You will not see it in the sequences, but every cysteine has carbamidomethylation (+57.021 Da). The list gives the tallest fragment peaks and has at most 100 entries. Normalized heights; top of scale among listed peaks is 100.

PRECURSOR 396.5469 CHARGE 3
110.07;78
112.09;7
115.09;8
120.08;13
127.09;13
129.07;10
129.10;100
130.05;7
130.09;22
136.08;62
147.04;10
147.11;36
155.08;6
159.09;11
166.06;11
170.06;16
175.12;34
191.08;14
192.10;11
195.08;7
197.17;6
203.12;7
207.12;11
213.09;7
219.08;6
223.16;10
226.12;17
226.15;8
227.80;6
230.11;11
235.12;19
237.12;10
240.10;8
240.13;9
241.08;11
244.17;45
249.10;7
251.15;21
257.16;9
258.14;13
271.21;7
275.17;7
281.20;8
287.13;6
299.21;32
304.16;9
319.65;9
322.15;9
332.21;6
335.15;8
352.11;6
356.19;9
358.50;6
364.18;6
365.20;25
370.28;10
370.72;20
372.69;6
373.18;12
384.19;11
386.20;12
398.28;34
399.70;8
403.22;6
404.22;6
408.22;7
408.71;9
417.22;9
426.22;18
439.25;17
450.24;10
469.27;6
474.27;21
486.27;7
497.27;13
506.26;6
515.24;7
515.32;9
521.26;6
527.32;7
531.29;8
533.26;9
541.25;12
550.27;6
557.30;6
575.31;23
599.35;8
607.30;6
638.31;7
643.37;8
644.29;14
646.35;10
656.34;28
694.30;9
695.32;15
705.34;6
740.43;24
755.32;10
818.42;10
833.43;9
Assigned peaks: 147.11 = y1 | 275.17 = y2 | 404.22 = y3 | 533.26 = y4 | 299.21 = b3 | 398.28 = b4 | 527.32 = b5 | 521.26 = b9^2 | 129.10 = y1-H2O | 130.09 = y1-NH3 | 257.16 = y2-H2O | 258.14 = y2-NH3 | 386.20 = y3-H2O | 644.29 = y5-NH3 | 281.20 = b3-H2O | 271.21 = a3 | 370.28 = a4
What it could be: {"KGIVEQEEQK": 0.99}
Modified residues: none
Chemical formula: C50H86N14O19
Error: -0.4 ppm
Explained intensity: 24%
Bonds covered: 7 of 9
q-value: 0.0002
Organism: Mus musculus
Neutral mass: 1186.619 Da
Order taken from the database: K1-I3
Likely co-fragmented peptide: KSPHPQSALPK/3 at m/z 397.23, with 244.17 = y2 | 450.24 = b4 | 515.32 = y5 | 643.37 = y6 | 740.43 = y7 | 833.43 = b8

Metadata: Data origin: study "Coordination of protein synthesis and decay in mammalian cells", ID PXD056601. The biological material was derived from Mus musculus. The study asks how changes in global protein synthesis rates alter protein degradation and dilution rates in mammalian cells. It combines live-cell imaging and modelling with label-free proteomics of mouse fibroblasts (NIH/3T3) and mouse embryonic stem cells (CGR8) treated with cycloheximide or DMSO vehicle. Peptides were produced with trypsin as the protease. Fragmentation was carried out by HCD, with Orbitrap Exploris 480 as the instrument.